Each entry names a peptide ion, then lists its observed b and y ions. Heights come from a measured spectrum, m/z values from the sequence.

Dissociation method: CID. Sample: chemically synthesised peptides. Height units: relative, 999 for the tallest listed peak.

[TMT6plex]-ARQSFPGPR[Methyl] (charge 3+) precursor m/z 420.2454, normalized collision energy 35
172.108 70 y3²⁺
189.135 100 y1
220.634 170 y4²⁺
229.158 230 b2²⁺
286.187 140 y2
293.187 80 b3²⁺
294.169 40 y5²⁺
301.207 160 b1
336.703 140 b4²⁺
337.685 60 y6²⁺
343.209 280 y3
401.714 270 y7²⁺
410.237 509 b5²⁺
440.262 999 y4
457.308 80 b2
458.764 100 b6²⁺
479.764 60 y8²⁺
487.274 999 b7²⁺
535.801 230 b8²⁺
585.367 20 b3
587.330 120 y5
672.399 10 b4
674.362 120 y6
802.421 120 y7
819.467 40 b5
973.542 20 b7

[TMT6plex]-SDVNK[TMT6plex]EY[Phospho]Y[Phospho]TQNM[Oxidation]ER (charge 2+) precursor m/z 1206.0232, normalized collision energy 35
432.229 789 b2
451.197 30 y3
519.192 20 y7²⁺
531.298 230 b3
565.240 170 y4
645.341 300 b4
687.839 20 b7²⁺
693.298 260 y5
794.346 310 y6
859.878 30 b9²⁺
883.857 140 y10²⁺
940.878 210 y11²⁺
980.928 80 b11²⁺
990.412 999 y12²⁺
1002.598 609 b5
1037.376 190 y7
1047.926 370 y13²⁺
1054.446 50 b12²⁺
1118.967 529 b13²⁺
1131.641 839 b6
1280.405 250 y8
1374.671 290 b7
1409.448 50 y9
1617.700 250 b8
1718.748 30 b9
1766.706 210 y10
1846.807 90 b10
1880.749 220 y11
1960.849 40 b11
1979.817 629 y12

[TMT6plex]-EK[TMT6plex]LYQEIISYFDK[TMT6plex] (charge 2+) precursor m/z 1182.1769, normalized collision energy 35
359.213 50 b1
376.276 859 y1
491.303 180 y2
625.363 180 b6²⁺
638.371 320 y3
681.905 190 b7²⁺
716.471 420 b2
738.447 160 b8²⁺
767.903 20 y10²⁺
781.963 80 b9²⁺
801.434 529 y4
824.445 20 y11²⁺
829.555 410 b3
863.495 40 b10²⁺
888.466 959 y5
937.029 20 b11²⁺
992.618 390 b4
994.543 400 b12²⁺
1001.551 589 y6
1003.074 589 y12²⁺
1114.635 390 y7
1120.677 500 b5
1243.677 230 y8
1249.719 799 b6
1362.803 739 b7
1371.736 250 y9
1475.887 839 b8
1534.799 450 y10
1562.919 230 b9
1647.883 180 y11
1725.983 70 b10
1873.051 140 b11
1988.078 999 b12